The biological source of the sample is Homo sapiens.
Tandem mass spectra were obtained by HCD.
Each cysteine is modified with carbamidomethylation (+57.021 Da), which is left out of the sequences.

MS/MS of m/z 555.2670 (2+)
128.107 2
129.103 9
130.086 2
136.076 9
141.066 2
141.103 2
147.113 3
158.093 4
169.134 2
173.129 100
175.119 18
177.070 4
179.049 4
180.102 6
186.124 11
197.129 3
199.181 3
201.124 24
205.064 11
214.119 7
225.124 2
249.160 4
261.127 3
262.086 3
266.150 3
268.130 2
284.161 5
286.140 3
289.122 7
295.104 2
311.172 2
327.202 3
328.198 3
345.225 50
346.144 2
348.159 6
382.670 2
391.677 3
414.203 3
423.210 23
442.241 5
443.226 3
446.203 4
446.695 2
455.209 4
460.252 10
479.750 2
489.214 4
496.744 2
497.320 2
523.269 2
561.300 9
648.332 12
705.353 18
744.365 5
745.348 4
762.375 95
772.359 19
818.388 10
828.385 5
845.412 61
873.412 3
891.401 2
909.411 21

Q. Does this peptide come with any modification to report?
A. Yes, as follows: oxidation on M3.

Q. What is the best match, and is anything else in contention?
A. SIM[+15.9949]GGSTDGLR
Probability correct: 99%

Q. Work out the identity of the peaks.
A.
* 175.12 = y1
* 345.23 = y3
* 460.25 = y4
* 561.30 = y5
* 648.33 = y6
* 705.35 = y7
* 762.38 = y8
* 909.41 = y9
* 455.21 = y9++
* 201.12 = b2
* 348.16 = b3
* 158.09 = y1-NH3
* 328.20 = y3-NH3
* 442.24 = y4-H2O
* 443.23 = y4-NH3
* 744.37 = y8-H2O
* 745.35 = y8-NH3
* 845.41 = y9-CH4SO
* 891.40 = y9-H2O
* 423.21 = y9-CH4SO++
* 446.20 = y9-H2O++
* 446.70 = y9-NH3++
* 284.16 = b3-CH4SO
* 173.13 = a2
* 523.27 = precursor-CH4SO++
* 177.07 = int(M[+15.9949]G-CO)
* 205.06 = int(M[+15.9949]G)
* 261.13 = int(IM[+15.9949])
* 262.09 = int(M[+15.9949]GG)
* 286.14 = int(DGL)